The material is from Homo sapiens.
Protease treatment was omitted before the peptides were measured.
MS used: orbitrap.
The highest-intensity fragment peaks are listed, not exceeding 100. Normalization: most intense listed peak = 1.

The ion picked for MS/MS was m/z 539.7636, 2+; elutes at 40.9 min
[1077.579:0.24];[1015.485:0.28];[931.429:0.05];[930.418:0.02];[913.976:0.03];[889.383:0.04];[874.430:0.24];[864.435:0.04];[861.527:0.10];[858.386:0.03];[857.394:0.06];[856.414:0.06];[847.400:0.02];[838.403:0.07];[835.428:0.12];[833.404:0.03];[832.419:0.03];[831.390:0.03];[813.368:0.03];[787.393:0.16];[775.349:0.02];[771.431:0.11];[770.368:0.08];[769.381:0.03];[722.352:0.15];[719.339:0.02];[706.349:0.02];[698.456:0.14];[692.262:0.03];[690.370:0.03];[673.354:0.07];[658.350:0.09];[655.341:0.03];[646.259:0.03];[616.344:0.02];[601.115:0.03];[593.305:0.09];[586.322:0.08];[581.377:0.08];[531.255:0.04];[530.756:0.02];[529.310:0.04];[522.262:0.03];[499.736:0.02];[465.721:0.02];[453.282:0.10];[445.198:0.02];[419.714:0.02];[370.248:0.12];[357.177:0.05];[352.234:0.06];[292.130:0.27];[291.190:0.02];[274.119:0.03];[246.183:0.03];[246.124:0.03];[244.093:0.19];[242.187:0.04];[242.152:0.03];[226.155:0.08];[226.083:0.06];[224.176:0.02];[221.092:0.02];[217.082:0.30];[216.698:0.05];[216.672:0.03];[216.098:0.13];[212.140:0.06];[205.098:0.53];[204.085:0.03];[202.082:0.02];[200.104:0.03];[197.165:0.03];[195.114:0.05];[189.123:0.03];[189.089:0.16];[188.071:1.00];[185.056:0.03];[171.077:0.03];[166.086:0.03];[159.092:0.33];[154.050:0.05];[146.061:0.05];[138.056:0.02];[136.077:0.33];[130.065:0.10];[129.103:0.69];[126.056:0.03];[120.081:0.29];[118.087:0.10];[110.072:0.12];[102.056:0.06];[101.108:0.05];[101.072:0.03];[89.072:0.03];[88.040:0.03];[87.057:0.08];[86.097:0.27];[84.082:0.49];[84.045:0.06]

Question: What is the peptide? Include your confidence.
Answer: {"KLQTDSNSW": "very high, 99%"}

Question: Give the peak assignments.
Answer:
- 84.045: imm. Q-NH3
- 84.082: imm. K-NH3
- 86.097: imm. L/I
- 87.057: imm. N
- 88.040: imm. D
- 101.072: imm. Q
- 101.108: a1
- 159.092: imm. W
- 205.098: y1
- 224.176: b2-H2O
- 242.187: b2
- 274.119: y2-H2O
- 292.130: y2
- 352.234: b3-H2O
- 370.248: b3
- 453.282: b4-H2O
- 530.756: p-H2O 2+
- 531.255: p-NH3 2+
- 586.322: b5
- 655.341: b6-H2O
- 673.354: b6
- 692.262: y6-NH3
- 769.381: b7-H2O
- 770.368: b7-NH3
- 787.393: b7
- 856.414: b8-H2O
- 874.430: b8
Probably co-isolated: SEYPKNIKV (2+, m/z 539.30): y1 118.087, b2 217.082, y2 246.183, y6 698.456, b6 719.339, b7 832.419, y7 861.527